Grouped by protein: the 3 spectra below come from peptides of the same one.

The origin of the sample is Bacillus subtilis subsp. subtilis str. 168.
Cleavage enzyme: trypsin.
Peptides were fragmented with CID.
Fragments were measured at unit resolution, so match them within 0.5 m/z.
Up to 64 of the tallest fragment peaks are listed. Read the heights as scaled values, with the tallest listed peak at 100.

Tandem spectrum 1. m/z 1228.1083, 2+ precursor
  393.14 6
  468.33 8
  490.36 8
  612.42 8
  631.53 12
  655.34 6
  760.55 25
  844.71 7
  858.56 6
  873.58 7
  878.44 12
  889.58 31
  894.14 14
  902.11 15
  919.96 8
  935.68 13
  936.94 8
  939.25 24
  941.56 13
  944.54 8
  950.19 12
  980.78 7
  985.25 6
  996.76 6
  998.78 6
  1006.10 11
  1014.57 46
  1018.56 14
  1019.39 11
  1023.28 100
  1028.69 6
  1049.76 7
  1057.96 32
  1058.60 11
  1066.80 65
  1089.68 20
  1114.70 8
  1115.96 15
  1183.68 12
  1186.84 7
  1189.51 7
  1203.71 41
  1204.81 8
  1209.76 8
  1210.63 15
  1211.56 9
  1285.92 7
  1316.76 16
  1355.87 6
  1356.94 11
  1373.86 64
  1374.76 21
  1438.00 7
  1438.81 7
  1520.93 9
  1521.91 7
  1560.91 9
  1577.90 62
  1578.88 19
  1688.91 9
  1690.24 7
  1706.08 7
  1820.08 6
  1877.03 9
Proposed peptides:
1) (pyro)-QLVSPAGNQGFGLNAEEENKEIK (confident)
Annotated peaks:
  393.14 6 unknown
  468.33 8 unknown
  490.36 8 b5-H2O
  612.42 8 unknown
  631.53 12 y5
  655.34 6 unknown
  760.55 25 y6
  844.71 7 y15-H2O++
  858.56 6 unknown
  873.58 7 unknown
  878.44 12 b9
  889.58 31 y7
  894.14 14 unknown
  902.11 15 unknown
  919.96 8 unknown
  935.68 13 b10
  936.94 8 unknown
  939.25 24 y17++
  941.56 13 unknown
  944.54 8 unknown
  950.19 12 unknown
  980.78 7 unknown
  985.25 6 unknown
  996.76 6 unknown
  998.78 6 unknown
  1006.10 11 unknown
  1014.57 46 unknown
  1018.56 14 y8
  1019.39 11 y8 isotope
  1023.28 100 y19++
  1028.69 6 unknown
  1049.76 7 unknown
  1057.96 32 unknown
  1058.60 11 unknown
  1066.80 65 y20++
  1089.68 20 y9
  1114.70 8 unknown
  1115.96 15 unknown
  1183.68 12 unknown
  1186.84 7 unknown
  1189.51 7 unknown
  1203.71 41 y10
  1204.81 8 y10 isotope
  1209.76 8 unknown
  1210.63 15 unknown
  1211.56 9 unknown
  1285.92 7 unknown
  1316.76 16 y11
  1355.87 6 y12-H2O
  1356.94 11 unknown
  1373.86 64 y12
  1374.76 21 y12 isotope
  1438.00 7 b15
  1438.81 7 b15 isotope
  1520.93 9 y13
  1521.91 7 y13 isotope
  1560.91 9 y14-NH3
  1577.90 62 y14
  1578.88 19 y14 isotope
  1688.91 9 y15-NH3
  1690.24 7 unknown
  1706.08 7 y15
  1820.08 6 y16
  1877.03 9 y17

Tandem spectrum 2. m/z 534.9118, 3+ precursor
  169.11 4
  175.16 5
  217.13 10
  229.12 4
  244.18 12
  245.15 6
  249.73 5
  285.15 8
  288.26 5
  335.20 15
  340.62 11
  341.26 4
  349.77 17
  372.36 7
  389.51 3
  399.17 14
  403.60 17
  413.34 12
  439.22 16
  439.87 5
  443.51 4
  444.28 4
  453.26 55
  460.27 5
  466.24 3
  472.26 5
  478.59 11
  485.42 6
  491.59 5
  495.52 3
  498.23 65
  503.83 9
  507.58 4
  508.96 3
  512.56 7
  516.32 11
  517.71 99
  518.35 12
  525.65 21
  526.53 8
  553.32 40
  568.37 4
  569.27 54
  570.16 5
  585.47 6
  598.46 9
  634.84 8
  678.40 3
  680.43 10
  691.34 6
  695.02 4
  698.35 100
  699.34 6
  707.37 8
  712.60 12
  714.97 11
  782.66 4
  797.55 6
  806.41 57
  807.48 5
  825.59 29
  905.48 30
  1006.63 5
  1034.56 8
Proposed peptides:
1) DPEHIDVVEAYC(cam)R (confident)
Annotated peaks:
  169.11 4 unknown
  175.16 5 y1
  217.13 10 unknown
  229.12 4 unknown
  244.18 12 unknown
  245.15 6 unknown
  249.73 5 y3++
  285.15 8 y4++
  288.26 5 unknown
  335.20 15 y2
  340.62 11 unknown
  341.26 4 unknown
  349.77 17 y5++
  372.36 7 unknown
  389.51 3 unknown
  399.17 14 y6++
  403.60 17 b7++
  413.34 12 unknown
  439.22 16 unknown
  439.87 5 unknown
  443.51 4 unknown
  444.28 4 b8-H2O++
  453.26 55 b8++
  460.27 5 unknown
  466.24 3 unknown
  472.26 5 unknown
  478.59 11 unknown
  485.42 6 unknown
  491.59 5 unknown
  495.52 3 unknown
  498.23 65 y3
  503.83 9 unknown
  507.58 4 unknown
  508.96 3 unknown
  512.56 7 unknown
  516.32 11 unknown
  517.71 99 b9++
  518.35 12 unknown
  525.65 21 unknown
  526.53 8 unknown
  553.32 40 b10++
  568.37 4 unknown
  569.27 54 y4
  570.16 5 y4 isotope
  585.47 6 unknown
  598.46 9 unknown
  634.84 8 b11++
  678.40 3 unknown
  680.43 10 unknown
  691.34 6 unknown
  695.02 4 unknown
  698.35 100 y5
  699.34 6 y5 isotope
  707.37 8 b6
  712.60 12 unknown
  714.97 11 b12++
  782.66 4 unknown
  797.55 6 y6
  806.41 57 b7
  807.48 5 b7 isotope
  825.59 29 unknown
  905.48 30 b8
  1006.63 5 unknown
  1034.56 8 b9

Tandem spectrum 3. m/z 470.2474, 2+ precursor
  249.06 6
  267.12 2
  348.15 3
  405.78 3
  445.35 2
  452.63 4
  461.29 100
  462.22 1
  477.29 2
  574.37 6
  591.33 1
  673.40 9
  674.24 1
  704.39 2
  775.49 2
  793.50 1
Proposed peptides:
1) EHVENLAK (confident)
Annotated peaks:
  249.06 6 b2-H2O
  267.12 2 b2
  348.15 3 b3-H2O
  405.78 3 y7++
  445.35 2 y4
  452.63 4 unknown
  461.29 100 p-H2O++
  462.22 1 unknown
  477.29 2 b4-H2O
  574.37 6 y5
  591.33 1 b5-H2O
  673.40 9 y6
  674.24 1 y6 isotope
  704.39 2 b6-H2O
  775.49 2 unknown
  793.50 1 unknown

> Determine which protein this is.
Aconitate hydratase A (citB, P09339).

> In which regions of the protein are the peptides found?
EHVENLAK (68-75), DPEHIDVVEAYCR (340-352), QLVSPAGNQGFGLNAEEENKEIK (404-426).

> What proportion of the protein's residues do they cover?
The sequence coverage is 44 of 909 residues, equal to 5%.